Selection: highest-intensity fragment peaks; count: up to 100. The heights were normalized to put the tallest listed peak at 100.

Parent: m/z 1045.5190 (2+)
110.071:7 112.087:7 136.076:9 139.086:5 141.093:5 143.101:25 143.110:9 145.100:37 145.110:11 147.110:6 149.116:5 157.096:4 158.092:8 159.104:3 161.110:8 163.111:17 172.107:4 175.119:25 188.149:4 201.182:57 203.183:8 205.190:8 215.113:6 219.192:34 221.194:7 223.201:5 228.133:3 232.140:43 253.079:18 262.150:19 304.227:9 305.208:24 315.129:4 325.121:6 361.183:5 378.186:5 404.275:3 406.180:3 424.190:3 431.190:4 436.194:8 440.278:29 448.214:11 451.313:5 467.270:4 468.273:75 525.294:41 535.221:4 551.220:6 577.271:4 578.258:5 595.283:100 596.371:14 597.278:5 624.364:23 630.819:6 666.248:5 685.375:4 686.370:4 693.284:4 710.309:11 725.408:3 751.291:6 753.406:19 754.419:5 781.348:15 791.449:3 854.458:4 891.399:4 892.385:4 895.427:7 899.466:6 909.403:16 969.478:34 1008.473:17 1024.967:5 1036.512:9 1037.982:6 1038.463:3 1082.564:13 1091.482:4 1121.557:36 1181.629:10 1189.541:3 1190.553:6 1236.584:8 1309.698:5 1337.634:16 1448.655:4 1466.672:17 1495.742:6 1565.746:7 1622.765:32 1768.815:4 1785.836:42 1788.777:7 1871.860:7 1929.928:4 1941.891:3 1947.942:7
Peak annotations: 175.12 y(1) +R | 232.14 y(2) +G | 361.18 y(3) +E | 448.21 y(4) +S | 595.28 y(5) +F | 710.31 y(6) +D | 781.35 y(7) +A | 909.40 y(8) +Q | 1008.47 y(9) +V | 1121.56 y(10) +I | 1236.58 y(11) +D | 1337.63 y(12) +T | 1466.67 y(13) +E | 1565.75 y(14) +V | 1622.77 y(15) +G | 468.27 b(1) +[+304.2054]-Y | 525.29 b(2) +G | 624.36 b(3) +V | 753.41 b(4) +E | 854.46 b(5) +T | 969.48 b(6) +D | 1082.56 b(7) +I | 1181.63 b(8) +V | 1309.70 b(9) +Q | 1495.74 b(11) +AD | 158.09 y(1)-NH3 | 215.11 y(2)-NH3 | 431.19 y(4)-NH3 | 577.27 y(5)-H2O | 578.26 y(5)-NH3 | 693.28 y(6)-NH3 | 891.40 y(8)-H2O | 892.39 y(8)-NH3 | 1448.66 y(13)-H2O | 440.28 a(1) | 596.37 a(3) | 725.41 a(4) | 1036.51 prec-H2O(2+) | 157.10 internal-GV | 228.13 internal-VQ | 315.13 internal-QAD | 112.09 Imm-R-NH3 | 136.08 Imm-Y
Best match: [+304.2054]-YGVETDIVQADFSEGR
ID confidence: almost certain, 99%
PTMs: an iTRAQ 8-plex tag on the N-terminus
Calculated monoisotopic mass: 2089.0271 Da
Mass error: -1.7 ppm
Intensity explained: 57%
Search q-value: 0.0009
Source protein: Inactive hydroxysteroid dehydrogenase-like protein 1 (C7M84_002736, A0A3R7P8K1)
Position in protein: 115-130
Protein's organism: Penaeus vannamei
Order not fixed by the main ion series: none

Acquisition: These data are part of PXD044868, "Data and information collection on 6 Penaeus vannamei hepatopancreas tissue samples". The biological material was derived from Penaeus vannamei. Recorded for this sample: material: hepatopancreas; treatment: white spot syndrome virus infection; time: 12 h post infection. Peptides were produced with trypsin as the protease. Tandem mass spectra were obtained on Q Exactive HF.